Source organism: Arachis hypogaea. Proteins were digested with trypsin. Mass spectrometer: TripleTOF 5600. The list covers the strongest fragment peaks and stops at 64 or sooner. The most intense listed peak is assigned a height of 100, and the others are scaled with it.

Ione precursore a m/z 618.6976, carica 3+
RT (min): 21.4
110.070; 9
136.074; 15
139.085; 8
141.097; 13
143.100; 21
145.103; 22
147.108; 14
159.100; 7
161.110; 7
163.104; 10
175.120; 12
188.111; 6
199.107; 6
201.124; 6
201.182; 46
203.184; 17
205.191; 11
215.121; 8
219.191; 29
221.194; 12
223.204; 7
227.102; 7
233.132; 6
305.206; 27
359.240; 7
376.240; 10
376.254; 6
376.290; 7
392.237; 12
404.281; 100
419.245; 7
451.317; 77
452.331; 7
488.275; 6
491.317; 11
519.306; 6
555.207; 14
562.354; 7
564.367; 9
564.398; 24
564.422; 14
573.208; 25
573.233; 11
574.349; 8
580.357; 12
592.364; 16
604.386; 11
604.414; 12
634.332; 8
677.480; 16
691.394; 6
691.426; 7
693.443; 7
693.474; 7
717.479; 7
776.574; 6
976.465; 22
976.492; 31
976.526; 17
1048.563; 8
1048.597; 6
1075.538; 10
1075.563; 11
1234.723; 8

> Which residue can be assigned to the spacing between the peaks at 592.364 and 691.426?
A gap of 99.062 fits valine (V), residue mass 99.068.

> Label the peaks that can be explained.
- 451.317: y(1) +K(+304.21)
- 580.357: y(2) +E
- 693.443: y(3) +I
- 392.237: b(1) +(+304.21)-S
- 592.364: b(3) +SL
- 691.426: b(4) +V
- 1048.563: b(8)
- 562.354: y(2)-H2O
- 574.349: b(3)-H2O
- 564.367: a(3)

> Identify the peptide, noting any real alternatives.
1) (+304.21)-SSLVNADGIIEK(+304.21): 99%

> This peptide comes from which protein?
Lipoxygenase (Ahy_A09g046047, A0A445BNU6), residues 560 to 571.

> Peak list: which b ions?
b1, b3, b4 and b8.

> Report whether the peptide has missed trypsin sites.
It has none.

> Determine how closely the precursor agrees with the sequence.
By calculation the m/z is 618.6979, which means an error of -0.5 ppm.